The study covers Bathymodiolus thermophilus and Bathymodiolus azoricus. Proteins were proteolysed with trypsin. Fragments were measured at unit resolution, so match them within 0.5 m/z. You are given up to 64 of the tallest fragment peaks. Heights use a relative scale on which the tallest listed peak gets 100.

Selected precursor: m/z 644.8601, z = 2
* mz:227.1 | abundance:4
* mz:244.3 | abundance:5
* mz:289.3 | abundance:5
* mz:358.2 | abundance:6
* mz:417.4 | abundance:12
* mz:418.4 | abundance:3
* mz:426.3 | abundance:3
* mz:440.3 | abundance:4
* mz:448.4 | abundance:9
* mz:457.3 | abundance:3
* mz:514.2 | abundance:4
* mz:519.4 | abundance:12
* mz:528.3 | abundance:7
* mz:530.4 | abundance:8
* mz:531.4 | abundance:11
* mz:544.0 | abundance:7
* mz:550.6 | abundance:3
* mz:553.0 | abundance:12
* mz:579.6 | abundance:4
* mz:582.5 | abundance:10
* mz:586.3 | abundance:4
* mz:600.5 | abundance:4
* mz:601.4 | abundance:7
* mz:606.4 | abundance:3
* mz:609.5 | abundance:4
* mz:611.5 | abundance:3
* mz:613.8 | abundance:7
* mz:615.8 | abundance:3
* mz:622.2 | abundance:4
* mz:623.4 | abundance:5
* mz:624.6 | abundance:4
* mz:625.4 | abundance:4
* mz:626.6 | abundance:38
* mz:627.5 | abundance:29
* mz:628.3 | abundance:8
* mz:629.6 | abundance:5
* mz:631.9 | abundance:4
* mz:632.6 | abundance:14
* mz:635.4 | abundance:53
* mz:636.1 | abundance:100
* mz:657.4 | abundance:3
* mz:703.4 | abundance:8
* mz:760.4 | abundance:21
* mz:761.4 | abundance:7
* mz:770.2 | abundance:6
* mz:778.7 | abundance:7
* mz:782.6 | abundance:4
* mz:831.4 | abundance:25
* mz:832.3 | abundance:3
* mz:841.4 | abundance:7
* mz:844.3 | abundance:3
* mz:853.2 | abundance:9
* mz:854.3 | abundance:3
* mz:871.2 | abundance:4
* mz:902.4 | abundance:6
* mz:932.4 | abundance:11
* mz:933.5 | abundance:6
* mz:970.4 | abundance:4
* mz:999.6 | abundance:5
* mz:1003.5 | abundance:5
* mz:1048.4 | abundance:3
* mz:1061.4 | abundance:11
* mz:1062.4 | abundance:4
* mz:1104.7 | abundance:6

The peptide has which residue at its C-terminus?
Lysine, written K.

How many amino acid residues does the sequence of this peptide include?
13 residues long.

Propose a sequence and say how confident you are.
IATTAQAIAETAK, probability 99%

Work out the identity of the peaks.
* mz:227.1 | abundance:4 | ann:n/a
* mz:244.3 | abundance:5 | ann:n/a
* mz:289.3 | abundance:5 | ann:n/a
* mz:358.2 | abundance:6 | ann:n/a
* mz:417.4 | abundance:12 | ann:n/a
* mz:418.4 | abundance:3 | ann:n/a
* mz:426.3 | abundance:3 | ann:n/a
* mz:440.3 | abundance:4 | ann:b5-H2O
* mz:448.4 | abundance:9 | ann:y4
* mz:457.3 | abundance:3 | ann:n/a
* mz:514.2 | abundance:4 | ann:n/a
* mz:519.4 | abundance:12 | ann:y5
* mz:528.3 | abundance:7 | ann:n/a
* mz:530.4 | abundance:8 | ann:n/a
* mz:531.4 | abundance:11 | ann:n/a
* mz:544.0 | abundance:7 | ann:n/a
* mz:550.6 | abundance:3 | ann:n/a
* mz:553.0 | abundance:12 | ann:y11++
* mz:579.6 | abundance:4 | ann:n/a
* mz:582.5 | abundance:10 | ann:n/a
* mz:586.3 | abundance:4 | ann:b6
* mz:600.5 | abundance:4 | ann:n/a
* mz:601.4 | abundance:7 | ann:n/a
* mz:606.4 | abundance:3 | ann:n/a
* mz:609.5 | abundance:4 | ann:n/a
* mz:611.5 | abundance:3 | ann:n/a
* mz:613.8 | abundance:7 | ann:n/a
* mz:615.8 | abundance:3 | ann:n/a
* mz:622.2 | abundance:4 | ann:n/a
* mz:623.4 | abundance:5 | ann:n/a
* mz:624.6 | abundance:4 | ann:n/a
* mz:625.4 | abundance:4 | ann:n/a
* mz:626.6 | abundance:38 | ann:n/a
* mz:627.5 | abundance:29 | ann:n/a
* mz:628.3 | abundance:8 | ann:n/a
* mz:629.6 | abundance:5 | ann:n/a
* mz:631.9 | abundance:4 | ann:n/a
* mz:632.6 | abundance:14 | ann:y6
* mz:635.4 | abundance:53 | ann:n/a
* mz:636.1 | abundance:100 | ann:prec-H2O++
* mz:657.4 | abundance:3 | ann:b7
* mz:703.4 | abundance:8 | ann:y7
* mz:760.4 | abundance:21 | ann:n/a
* mz:761.4 | abundance:7 | ann:n/a
* mz:770.2 | abundance:6 | ann:n/a
* mz:778.7 | abundance:7 | ann:n/a
* mz:782.6 | abundance:4 | ann:n/a
* mz:831.4 | abundance:25 | ann:y8
* mz:832.3 | abundance:3 | ann:y8 13C
* mz:841.4 | abundance:7 | ann:b9
* mz:844.3 | abundance:3 | ann:n/a
* mz:853.2 | abundance:9 | ann:n/a
* mz:854.3 | abundance:3 | ann:n/a
* mz:871.2 | abundance:4 | ann:n/a
* mz:902.4 | abundance:6 | ann:n/a
* mz:932.4 | abundance:11 | ann:n/a
* mz:933.5 | abundance:6 | ann:n/a
* mz:970.4 | abundance:4 | ann:n/a
* mz:999.6 | abundance:5 | ann:n/a
* mz:1003.5 | abundance:5 | ann:n/a
* mz:1048.4 | abundance:3 | ann:n/a
* mz:1061.4 | abundance:11 | ann:n/a
* mz:1062.4 | abundance:4 | ann:n/a
* mz:1104.7 | abundance:6 | ann:y11

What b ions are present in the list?
b6, b7 and b9.

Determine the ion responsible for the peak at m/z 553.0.
You are looking at y11++ at m/z 553.0, which corresponds to the last 11 residues (TTAQAIAETAK), charge 2+.

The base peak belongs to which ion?
The ion observed at m/z 636.1 is prec-H2O++. It represents the whole peptide after loss of water.